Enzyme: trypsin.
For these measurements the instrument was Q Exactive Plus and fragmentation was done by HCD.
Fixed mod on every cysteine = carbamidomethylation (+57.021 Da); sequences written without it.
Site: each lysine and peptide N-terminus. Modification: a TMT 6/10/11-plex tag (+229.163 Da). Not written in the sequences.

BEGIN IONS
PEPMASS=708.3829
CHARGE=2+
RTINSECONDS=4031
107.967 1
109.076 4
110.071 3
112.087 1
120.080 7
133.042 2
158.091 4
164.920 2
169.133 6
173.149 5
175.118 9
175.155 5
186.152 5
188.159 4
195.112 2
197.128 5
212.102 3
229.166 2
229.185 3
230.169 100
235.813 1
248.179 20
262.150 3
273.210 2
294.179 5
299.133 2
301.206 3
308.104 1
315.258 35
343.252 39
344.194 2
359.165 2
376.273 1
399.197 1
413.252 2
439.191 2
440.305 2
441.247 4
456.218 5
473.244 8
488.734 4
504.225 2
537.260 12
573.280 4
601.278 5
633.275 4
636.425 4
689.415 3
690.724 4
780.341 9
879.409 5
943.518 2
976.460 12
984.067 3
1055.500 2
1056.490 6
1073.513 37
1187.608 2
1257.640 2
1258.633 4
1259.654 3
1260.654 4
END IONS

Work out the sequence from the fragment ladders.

The precursor m/z of 708.3829 at charge 2+ translates to a neutral mass of 1414.751 Da.

In the y series, reading runs from the C-terminus and begins at water plus a proton (19.018):
y1 175.118: +156.100 = R
y2 262.150: +87.032 = S
y4 473.244: +211.094 = a gap consistent with N + P
y5 633.275: +160.031 = C(+57.02)
y6 780.341: +147.066 = F
y7 879.409: +99.068 = V
y8 976.460: +97.051 = P
y9 1073.513: +97.053 = P
Delta (MH+ - last y): 342.25 = L/I with the terminal +229.16

The b series is read from the N-terminus and starts from a proton (1.007):
b1 343.252: +342.245 = L/I with the terminal +229.16
b2 440.305: +97.053 = P
b4 636.425: +196.120 = a gap consistent with P + V
b6 943.518: +307.093 = a gap consistent with C(+57.02) + F

What the steps support is LPPVFC<gap 211.094>SR; they leave the rest open. L stands for leucine or isoleucine, which have the same mass.

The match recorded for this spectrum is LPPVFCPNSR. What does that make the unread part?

PN accounts for the 211.094 gap (calc. 211.096).
Total: 1414.759 Da calculated, 1414.751 Da from the precursor.

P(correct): 99%
Assigned peaks: 112.09 R-NH3 immonium; 120.08 F immonium; 133.04 C(cam) immonium; 158.09 y1-NH3; 169.13 int PV-CO; 175.12 y1; 195.11 int PP; 197.13 int PV; 212.10 int PN; 230.17 intact tag; 262.15 y2; 294.18 int PPV; 299.13 int PNS; 308.10 int FC; 315.26 a1; 343.25 b1; 344.19 int PVF; 359.17 y3-NH3; 440.31 b2; 441.25 int PPVF; 456.22 y4-NH3; 473.24 y4; 488.73 y8 2+; 504.23 int PVFC; 537.26 y9 2+; 601.28 int PPVFC; 633.28 y5; 636.43 b4; 780.34 y6; 879.41 y7; 943.52 b6; 976.46 y8; 1055.50 y9-H2O; 1056.49 y9-NH3; 1073.51 y9